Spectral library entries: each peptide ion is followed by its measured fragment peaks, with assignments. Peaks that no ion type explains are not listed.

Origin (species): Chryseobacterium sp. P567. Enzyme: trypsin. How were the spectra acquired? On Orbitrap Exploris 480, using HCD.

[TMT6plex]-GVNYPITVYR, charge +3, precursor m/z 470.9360
BEGIN PEAKS
136.076 100 immonium Y
158.092 4 y1-NH3
173.128 5 internal TV-CO
175.119 15 y1
183.149 19 internal PI-CO
201.123 3 internal TV
211.144 5 internal PI
215.139 1 internal IT
230.170 3 cleaved tag
235.144 1 internal VY-CO
263.139 1 internal VY
287.192 6 b1
294.181 3 internal PIT-H2O
312.192 4 internal PIT
321.156 14 y2-NH3
338.182 7 y2
358.265 7 a2
365.716 2 y6-H2O^2
374.721 4 y6^2
386.260 22 b2
411.259 1 internal PITV
420.224 2 y3-NH3
437.251 7 y3
500.303 99 b3
520.287 1 y4-H2O
521.271 2 y4-NH3
538.298 58 y4
633.371 2 y5-H2O
635.371 28 a4
646.339 3 b4-NH3
651.382 26 y5
663.366 44 b4
730.424 2 y6-H2O
731.411 2 y6-NH3
748.434 36 y6
END PEAKS
Estimated confidence: very high, 99%